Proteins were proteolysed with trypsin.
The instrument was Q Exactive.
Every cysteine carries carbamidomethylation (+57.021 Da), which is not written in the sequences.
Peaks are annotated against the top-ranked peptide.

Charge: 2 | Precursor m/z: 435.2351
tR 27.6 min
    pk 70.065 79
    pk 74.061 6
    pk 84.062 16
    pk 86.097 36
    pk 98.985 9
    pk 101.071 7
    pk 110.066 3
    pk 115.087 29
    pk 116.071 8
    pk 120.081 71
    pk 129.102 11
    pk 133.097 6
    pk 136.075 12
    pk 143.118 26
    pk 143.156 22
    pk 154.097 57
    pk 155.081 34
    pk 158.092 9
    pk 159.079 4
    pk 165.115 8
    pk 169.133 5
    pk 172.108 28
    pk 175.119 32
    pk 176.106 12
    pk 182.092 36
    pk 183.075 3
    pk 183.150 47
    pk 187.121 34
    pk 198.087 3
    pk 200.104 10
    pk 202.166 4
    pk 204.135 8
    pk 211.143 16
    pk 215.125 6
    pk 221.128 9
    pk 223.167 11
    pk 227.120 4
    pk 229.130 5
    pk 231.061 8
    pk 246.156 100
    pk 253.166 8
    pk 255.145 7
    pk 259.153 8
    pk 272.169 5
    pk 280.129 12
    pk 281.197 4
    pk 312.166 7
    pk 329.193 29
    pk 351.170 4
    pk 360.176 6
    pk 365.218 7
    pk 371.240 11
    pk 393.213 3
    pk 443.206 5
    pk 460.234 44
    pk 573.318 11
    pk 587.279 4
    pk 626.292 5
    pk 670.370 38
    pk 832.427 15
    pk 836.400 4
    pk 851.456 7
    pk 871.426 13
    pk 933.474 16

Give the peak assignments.
y1 +R (175.119) | y2 +P (272.169) | y3 +G (329.193) | y4 +M (460.234) | y5 +I (573.318) | y6 +P (670.370) | b2 +QA (200.104) | y1-NH3 (158.092) | y2-NH3 (255.145) | y3-NH3 (312.166) | y4-NH3 (443.206) | b2-H2O (182.092) | b2-NH3 (183.075) | b3-NH3 (280.129) | b4-NH3 (393.213) | a1 (101.071) | a2 (172.108) | immonium P (70.065) | immonium L/I (86.097)

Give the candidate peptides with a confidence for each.
QAPIMGPR [0.99]

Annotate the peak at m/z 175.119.
m/z 175.119 is due to y1, that is, the last residue (R), charge 1+.

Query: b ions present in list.
b2.

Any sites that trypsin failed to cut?
Count: 0.

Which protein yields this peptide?
Uncharacterized protein (PHYPADRAFT_143643, A0ABF7PHH1, Physcomitrium patens), residues 130 to 137 (not unique: other genes encoding it, 1).